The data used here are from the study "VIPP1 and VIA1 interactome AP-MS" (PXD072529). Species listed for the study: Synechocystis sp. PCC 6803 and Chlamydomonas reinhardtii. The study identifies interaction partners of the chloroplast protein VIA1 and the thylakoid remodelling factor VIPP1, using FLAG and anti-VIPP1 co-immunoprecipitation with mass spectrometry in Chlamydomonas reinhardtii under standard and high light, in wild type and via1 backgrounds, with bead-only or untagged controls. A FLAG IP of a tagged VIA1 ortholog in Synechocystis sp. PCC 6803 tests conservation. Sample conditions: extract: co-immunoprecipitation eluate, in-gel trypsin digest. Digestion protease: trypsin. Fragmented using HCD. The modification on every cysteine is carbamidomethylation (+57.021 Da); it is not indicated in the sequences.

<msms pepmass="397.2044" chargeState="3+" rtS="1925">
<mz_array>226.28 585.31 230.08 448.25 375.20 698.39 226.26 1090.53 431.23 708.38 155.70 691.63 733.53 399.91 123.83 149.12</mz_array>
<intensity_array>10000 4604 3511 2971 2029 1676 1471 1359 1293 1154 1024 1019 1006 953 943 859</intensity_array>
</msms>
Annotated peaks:
- y4, 448.25
- y5, 585.31
- y6, 698.39
- y7++, 431.23
- y9, 1090.53
Suggested sequence: VDNYLHATTR
Confidence in the match: confident
Other contenders: -
Modified residues: none
Elemental formula: C51H80N16O17
Calculated mass: 1188.5887 Da
Error: +2.2 ppm
Share of listed intensity explained: 33%
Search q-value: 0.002
Source protein: Cullin family profile domain-containing protein (CHLRE_17g734400v5, A0A2K3CR94)
Protein positions: 236-245
Neutral mass: 1188.591 Da
Order taken from the database: D2-N3, A7-R10